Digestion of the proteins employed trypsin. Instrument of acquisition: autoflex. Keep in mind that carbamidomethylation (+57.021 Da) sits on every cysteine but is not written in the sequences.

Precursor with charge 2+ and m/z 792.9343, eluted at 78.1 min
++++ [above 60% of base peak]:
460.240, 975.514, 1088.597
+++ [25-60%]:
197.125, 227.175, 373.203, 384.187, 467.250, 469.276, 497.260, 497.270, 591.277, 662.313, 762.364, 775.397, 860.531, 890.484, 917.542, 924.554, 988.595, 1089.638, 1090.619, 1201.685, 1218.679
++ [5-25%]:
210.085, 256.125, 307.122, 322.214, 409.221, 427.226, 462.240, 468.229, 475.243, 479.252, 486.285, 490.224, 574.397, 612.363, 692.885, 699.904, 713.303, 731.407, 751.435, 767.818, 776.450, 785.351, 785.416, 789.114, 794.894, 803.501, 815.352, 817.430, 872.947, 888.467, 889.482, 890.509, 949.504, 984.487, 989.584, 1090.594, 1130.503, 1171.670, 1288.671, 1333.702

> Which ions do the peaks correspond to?
373.203 y3 +PEK; 460.240 y4 +S; 591.277 y5 +M; 662.313 y6 +A; 775.397 y7 +L; 888.467 y8 +L; 975.514 y9 +S; 1088.597 y10 +L; 1201.685 y11 +L; 256.125 b3 +PSA; 384.187 b4 +Q; 497.270 b5 +L; 479.252 y9-18^2+; 469.276 a5

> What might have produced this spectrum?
{"PSAQLLSLLAMSPEK": "99%"}

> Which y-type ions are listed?
y3, y4, y5, y6, y7, y8, y9, y10 and y11.

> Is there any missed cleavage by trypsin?
No.